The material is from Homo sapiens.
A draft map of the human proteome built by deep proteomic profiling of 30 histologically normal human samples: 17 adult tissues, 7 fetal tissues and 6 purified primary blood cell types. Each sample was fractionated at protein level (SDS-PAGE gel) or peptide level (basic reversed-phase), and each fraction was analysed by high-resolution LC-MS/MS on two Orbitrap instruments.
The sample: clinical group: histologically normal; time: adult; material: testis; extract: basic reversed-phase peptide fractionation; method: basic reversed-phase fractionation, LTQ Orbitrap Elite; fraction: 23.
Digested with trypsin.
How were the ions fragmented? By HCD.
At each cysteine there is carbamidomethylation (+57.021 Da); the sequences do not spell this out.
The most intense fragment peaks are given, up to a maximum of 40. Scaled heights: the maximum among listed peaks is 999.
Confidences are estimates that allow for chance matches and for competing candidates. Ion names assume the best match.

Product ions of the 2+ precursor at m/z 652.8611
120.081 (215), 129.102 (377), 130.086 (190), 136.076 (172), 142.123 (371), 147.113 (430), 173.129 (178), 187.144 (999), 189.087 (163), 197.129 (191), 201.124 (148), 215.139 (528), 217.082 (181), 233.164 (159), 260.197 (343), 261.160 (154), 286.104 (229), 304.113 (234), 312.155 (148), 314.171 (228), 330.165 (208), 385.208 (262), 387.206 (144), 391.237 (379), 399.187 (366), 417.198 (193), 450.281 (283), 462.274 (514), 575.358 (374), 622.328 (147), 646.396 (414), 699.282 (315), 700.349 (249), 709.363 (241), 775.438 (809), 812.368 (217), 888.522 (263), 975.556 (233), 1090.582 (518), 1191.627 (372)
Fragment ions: 147.113 y1, 260.197 y2, 391.237 y3, 462.274 y4, 575.358 y5, 646.396 y6, 775.438 y7, 888.522 y8, 975.556 y9, 1090.582 y10, 1191.627 y11, 215.139 b2, 330.165 b3, 417.198 b4, 129.102 y1-H2O, 130.086 y1-NH3, 197.129 b2-H2O, 312.155 b3-H2O, 399.187 b4-H2O, 187.144 a2, 173.129 internal SI-CO, 189.087 internal TD-CO, 201.124 internal SI, 217.082 internal TD, 286.104 internal TDS-H2O, 304.113 internal TDS, 314.171 internal IEA, 385.208 internal EALA, 387.206 internal ALAM
Interpretation: ITDSIEALAMIK
Match probability: 99%
Calculated monoisotopic mass: 1303.7057 Da
Mass error: +1.5 ppm
Share of listed intensity explained: 79%
Bond coverage: 11 of 11
Precursor neutral mass: 1303.708 Da
Residues whose order the peaks leave open: none